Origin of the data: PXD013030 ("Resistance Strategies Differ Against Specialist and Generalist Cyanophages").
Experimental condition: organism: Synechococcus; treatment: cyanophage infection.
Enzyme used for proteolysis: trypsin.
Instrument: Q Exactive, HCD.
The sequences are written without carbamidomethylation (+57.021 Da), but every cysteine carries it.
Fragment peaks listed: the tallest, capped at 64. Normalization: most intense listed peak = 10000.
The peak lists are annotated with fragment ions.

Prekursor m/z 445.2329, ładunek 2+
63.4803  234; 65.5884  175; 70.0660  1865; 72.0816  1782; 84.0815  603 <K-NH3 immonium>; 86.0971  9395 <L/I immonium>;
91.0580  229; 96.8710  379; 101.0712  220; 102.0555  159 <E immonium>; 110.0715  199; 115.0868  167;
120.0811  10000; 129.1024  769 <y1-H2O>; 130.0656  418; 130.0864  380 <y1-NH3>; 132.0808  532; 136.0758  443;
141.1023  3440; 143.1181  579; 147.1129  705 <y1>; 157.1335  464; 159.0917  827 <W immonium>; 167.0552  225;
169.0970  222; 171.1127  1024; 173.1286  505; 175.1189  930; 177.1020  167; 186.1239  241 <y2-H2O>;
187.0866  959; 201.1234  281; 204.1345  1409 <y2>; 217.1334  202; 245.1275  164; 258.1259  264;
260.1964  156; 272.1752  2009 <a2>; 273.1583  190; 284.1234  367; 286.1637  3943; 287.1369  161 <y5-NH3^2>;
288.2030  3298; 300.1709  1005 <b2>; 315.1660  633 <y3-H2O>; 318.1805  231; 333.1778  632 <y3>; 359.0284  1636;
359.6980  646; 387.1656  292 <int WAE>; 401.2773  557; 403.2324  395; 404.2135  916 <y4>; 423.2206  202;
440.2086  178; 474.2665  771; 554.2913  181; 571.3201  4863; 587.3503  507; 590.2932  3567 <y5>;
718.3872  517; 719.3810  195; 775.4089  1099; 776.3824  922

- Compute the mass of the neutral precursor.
  888.451 Da, calculated as (m/z − 1.00728) × 2.

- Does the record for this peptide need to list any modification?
  Modifications to report: none.

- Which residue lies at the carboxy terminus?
  Lysine, symbol K.

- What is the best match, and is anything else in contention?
  LWWAEGK (prob. 99%)
Probably mixed in: LGFPADLR, charge 2, m/z 444.75; its peaks: 171.11 -> b2 | 175.12 -> y1 | 288.20 -> y2 | 318.18 -> b3 | 403.23 -> y3 | 474.27 -> y4 | 571.32 -> y5 | 718.39 -> y6 | 775.41 -> y7